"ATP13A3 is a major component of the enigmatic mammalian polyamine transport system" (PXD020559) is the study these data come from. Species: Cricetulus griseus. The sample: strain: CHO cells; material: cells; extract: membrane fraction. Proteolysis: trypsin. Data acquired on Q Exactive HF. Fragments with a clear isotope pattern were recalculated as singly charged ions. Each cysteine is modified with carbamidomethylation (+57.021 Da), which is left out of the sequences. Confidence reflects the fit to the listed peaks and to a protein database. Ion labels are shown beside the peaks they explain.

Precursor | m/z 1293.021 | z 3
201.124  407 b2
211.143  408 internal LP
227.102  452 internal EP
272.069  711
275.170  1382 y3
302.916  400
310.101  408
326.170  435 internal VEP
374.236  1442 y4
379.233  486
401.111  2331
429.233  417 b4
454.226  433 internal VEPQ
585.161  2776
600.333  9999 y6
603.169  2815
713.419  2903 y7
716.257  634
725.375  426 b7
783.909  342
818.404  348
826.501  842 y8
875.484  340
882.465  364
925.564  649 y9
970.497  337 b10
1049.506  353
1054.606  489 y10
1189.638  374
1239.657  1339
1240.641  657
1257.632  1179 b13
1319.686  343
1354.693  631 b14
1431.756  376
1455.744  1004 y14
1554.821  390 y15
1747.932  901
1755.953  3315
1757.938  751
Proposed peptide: VTVEPQASGTSSLPLVSLFFYVVTDGQEVLLPEVGAK
ID confidence: fairly confident, 90%
Alternative assignments: nothing close
Modifications: none
Share of listed intensity explained: 54%
Cleavages seen: 15 of 36
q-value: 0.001
Precursor neutral mass: 3876.041 Da